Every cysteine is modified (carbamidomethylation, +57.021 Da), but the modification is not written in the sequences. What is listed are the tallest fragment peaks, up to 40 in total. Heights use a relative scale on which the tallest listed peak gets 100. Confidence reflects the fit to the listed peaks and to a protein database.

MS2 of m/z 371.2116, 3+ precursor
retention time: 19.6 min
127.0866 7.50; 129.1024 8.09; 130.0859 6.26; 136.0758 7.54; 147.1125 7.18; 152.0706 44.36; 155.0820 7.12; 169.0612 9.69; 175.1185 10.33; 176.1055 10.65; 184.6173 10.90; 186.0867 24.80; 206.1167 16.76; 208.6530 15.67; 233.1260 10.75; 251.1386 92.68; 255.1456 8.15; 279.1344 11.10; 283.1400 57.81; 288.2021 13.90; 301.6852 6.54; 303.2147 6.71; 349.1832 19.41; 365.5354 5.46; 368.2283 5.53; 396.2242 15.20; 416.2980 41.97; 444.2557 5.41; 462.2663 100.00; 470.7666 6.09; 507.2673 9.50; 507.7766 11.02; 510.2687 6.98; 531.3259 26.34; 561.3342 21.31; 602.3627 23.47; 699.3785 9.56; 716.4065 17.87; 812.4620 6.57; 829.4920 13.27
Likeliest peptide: PGQLNADLRK (firm, 99%)
Mods: none
Molecular formula: C47H82N16O15
Calculated monoisotopic mass: 1110.6146 Da
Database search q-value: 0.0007
Observed mass: 1110.613 Da
Specificity: one end was not made by the enzyme
Order not fixed by the main ion series: P1-G2
Assignments:
  147.1125 y1
  303.2147 y2
  416.2980 y3
  208.6530 y3++
  531.3259 y4
  602.3627 y5
  301.6852 y5++
  716.4065 y6
  829.4920 y7
  155.0820 b2
  283.1400 b3
  396.2242 b4
  510.2687 b5
  129.1024 y1-H2O
  130.0859 y1-NH3
  699.3785 y6-NH3
  812.4620 y7-NH3
  470.7666 y8-NH3++
  127.0866 a2
  255.1456 a3
  368.2283 a4
  365.5354 parent-NH3+++

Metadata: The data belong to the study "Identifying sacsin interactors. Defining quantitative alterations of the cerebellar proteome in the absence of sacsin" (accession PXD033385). Species listed for the study: Homo sapiens and Mus musculus. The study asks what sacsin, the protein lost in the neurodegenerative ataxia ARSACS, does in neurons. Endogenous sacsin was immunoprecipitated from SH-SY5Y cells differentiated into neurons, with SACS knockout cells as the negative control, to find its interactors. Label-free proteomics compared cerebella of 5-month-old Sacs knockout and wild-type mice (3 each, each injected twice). Sample conditions: strain: C57BL/6; material: cerebellum; genotype: Sacs knockout; extract: whole tissue lysate (8 M urea); method: Orbitrap Exploris 480. The peptides come from proteins digested with trypsin. Ion dissociation was performed by HCD.